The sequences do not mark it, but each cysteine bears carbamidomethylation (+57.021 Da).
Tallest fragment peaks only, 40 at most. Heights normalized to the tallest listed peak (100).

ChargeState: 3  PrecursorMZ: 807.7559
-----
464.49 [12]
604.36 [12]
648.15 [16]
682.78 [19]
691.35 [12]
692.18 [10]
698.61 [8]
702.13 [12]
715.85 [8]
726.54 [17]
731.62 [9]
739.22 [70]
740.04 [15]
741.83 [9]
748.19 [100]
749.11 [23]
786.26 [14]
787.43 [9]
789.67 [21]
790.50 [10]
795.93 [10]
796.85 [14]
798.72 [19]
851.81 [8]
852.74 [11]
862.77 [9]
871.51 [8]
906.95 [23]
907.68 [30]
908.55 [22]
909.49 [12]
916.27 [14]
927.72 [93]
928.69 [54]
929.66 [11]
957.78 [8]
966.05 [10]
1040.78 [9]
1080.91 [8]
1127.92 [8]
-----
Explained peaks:
464.49 y9^2+
648.15 b13^2+
691.35 b14^2+
739.22 b15-18^2+
748.19 b15^2+
796.85 b16^2+
871.51 y17^2+
906.95 y18^2+
927.72 y9
928.69 y9 iso1
1040.78 y10
1080.91 b22^2+
Best candidate: LSVDHGAPPYGEASLPVVDAALSR
Probability: 0.90
Modifications: none
Calculated monoisotopic mass: 2420.2336 Da
Precursor error: +5.1 ppm
Bond coverage: 7 of 23
Protein's organism: Selaginella moellendorffii
Residues whose order the peaks leave open: L1-G6, P8-A13, V17-L22, S23-R24

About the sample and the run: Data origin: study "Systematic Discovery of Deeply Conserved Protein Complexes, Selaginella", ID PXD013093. The material is from Selaginella moellendorffii. The enzyme used for digestion was trypsin. Note that the instrument was Orbitrap Fusion Lumos. Low-resolution MS/MS; allow 0.5 m/z on fragment masses.